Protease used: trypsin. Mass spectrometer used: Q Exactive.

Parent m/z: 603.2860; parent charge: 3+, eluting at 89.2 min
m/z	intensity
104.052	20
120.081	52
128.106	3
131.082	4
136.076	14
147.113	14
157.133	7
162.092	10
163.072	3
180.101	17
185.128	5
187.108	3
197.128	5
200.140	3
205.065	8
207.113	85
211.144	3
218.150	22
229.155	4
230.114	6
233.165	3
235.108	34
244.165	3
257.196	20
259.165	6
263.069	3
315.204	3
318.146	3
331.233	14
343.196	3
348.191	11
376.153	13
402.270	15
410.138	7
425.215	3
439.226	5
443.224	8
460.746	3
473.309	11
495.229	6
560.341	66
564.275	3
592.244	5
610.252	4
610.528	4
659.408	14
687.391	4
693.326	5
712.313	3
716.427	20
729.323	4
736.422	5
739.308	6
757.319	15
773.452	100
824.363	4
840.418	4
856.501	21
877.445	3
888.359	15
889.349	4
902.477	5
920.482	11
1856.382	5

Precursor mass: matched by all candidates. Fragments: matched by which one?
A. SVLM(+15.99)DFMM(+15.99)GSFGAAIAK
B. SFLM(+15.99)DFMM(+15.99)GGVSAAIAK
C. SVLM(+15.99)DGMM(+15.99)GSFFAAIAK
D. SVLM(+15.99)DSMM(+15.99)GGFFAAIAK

Choice B, SFLM(+15.99)DFMM(+15.99)GGVSAAIAK. The b and y ions that match come to 6 for A, 17 for B, 6 for C and 6 for D.

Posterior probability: 99%
Explained peaks:
- y9, 773.452
- a2, 207.113
- y6, 560.341
- imm F, 120.081
- b2, 235.108
- y2, 218.150
- imm M, 104.052
- y8, 716.427
- b6, 757.319
- y4, 402.270
- b7, 888.359
- y1, 147.113
- y7, 659.408
- y3, 331.233
- internal LM(+15.99)D, 376.153
- y5, 473.309
- b3, 348.191
- y10, 920.482
- internal M(+15.99)G, 205.065
- internal AI-CO, 157.133
- internal M(+15.99)DF, 410.138
- b6-H2O, 739.308
- internal SAA, 230.114
- b4, 495.229
- y10-H2O, 902.477
- internal AI, 185.128
- b6-CH4SO, 693.326
- b5-H2O, 592.244
- b5, 610.252
- a6, 729.323
- b7-CH4SO, 824.363
- internal M(+15.99)D, 263.069
- internal SAAI, 343.196
- y10^2, 460.746
- internal VS, 187.108
- y2-H2O, 200.140